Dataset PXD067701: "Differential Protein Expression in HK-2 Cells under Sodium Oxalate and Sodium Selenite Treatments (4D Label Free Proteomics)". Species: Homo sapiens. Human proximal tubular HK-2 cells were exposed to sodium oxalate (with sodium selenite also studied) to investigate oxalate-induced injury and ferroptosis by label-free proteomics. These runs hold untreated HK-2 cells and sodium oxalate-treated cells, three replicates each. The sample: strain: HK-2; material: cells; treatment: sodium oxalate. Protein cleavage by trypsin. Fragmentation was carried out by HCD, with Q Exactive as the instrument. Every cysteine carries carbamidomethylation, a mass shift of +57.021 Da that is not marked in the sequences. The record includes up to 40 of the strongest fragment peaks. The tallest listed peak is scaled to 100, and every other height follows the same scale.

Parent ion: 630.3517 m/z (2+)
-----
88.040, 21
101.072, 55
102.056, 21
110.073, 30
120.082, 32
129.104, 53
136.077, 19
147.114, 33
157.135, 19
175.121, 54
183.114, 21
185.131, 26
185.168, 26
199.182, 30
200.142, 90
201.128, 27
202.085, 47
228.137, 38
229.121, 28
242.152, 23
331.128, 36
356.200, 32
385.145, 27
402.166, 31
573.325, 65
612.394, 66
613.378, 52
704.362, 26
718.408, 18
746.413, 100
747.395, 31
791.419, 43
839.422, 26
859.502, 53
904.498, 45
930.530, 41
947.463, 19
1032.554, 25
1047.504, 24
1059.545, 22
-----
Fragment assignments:
| m/z | ion |
|---|---|
| 200.142 | a2 |
| 573.325 | y10 2+ |
| 101.072 | imm(Q) |
| 129.104 | y1-H2O |
| 613.378 | y6-H2O |
| 904.498 | y8 |
| 791.419 | y7 |
| 228.137 | b2 |
| 147.114 | y1 |
| 356.200 | b3 |
| 839.422 | b7-NH3 |
| 1032.554 | y9 |
Leading candidate: NLQLCVQVASK
Estimated probability: 50%
Lower-ranked matches: NLQICVQVASK, 50%
I/L variants: identical fragment masses.